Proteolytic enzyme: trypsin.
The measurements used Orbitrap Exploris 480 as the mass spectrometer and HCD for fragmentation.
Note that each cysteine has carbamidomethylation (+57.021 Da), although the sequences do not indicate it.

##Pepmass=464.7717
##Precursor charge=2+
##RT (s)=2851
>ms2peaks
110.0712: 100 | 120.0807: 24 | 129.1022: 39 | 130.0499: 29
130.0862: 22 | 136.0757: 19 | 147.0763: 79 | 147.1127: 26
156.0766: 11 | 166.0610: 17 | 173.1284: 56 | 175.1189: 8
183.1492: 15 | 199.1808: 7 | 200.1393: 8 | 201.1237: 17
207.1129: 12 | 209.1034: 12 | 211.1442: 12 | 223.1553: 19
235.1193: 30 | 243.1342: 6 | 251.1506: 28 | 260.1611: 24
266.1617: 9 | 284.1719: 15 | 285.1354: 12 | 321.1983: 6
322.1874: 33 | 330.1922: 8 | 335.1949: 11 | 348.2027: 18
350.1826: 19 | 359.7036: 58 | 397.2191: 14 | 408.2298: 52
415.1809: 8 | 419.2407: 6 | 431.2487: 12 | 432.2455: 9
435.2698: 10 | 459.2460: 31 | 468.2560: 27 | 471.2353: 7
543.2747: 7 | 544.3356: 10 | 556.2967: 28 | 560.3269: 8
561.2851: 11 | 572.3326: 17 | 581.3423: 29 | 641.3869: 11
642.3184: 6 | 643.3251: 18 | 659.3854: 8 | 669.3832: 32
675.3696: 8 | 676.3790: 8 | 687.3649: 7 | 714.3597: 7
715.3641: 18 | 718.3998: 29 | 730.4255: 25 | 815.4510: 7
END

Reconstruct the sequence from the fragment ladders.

The precursor sits at m/z 464.7717 with charge 2+, so the neutral mass is 927.529 Da.

Stepping through the y ions from the C-terminus, beginning from water plus a proton (19.018):
y1 147.0763: +128.0585 = Q
y2 260.1611: +113.0848 = L/I
y3 397.2191: +137.0580 = H
y4 468.2560: +71.0369 = A
y5 581.3423: +113.0863 = L/I
y6 718.3998: +137.0575 = H
y7 815.4510: +97.0512 = P
Delta mass, final y ion to intact peptide (MH+): 113.09 = L/I

b-ion series, N-terminus onward, starting at 1.007 (a proton):
b2 211.1442: +210.1369 = a mass that would fit L/I + P
b3 348.2027: +137.0585 = H
b? 669.3832: +321.1805 = a gap, not read here
MH+ less water exceeds the last b ion by 241.14, corresponding to a mass that would fit L/I + Q

The sequence assigned to this spectrum is LPHIAHIQ, and its computed mass is 927.529 Da. Note that the steps do not separate L from I.

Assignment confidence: high, 99%
Peak labels:
110.07,immonium H
147.08,y1+
359.70,y6++
408.23,y7++
322.19,HIA internal
669.38,b6+
459.25,HIAH internal
235.12,PH internal
718.40,y6+
130.05,y1-NH3+
581.34,y5+
251.15,HI internal
556.30,PHIAH internal
468.26,y4+
260.16,y2+
223.16,HI-CO internal
348.20,b3+
183.15,a2+
397.22,y3+
209.10,AH internal
211.14,b2+
641.39,a6+
335.19,b6++
435.27,IAHI internal
330.19,b3-H2O+
815.45,y7+
419.24,PHIA internal
243.13,y2-NH3+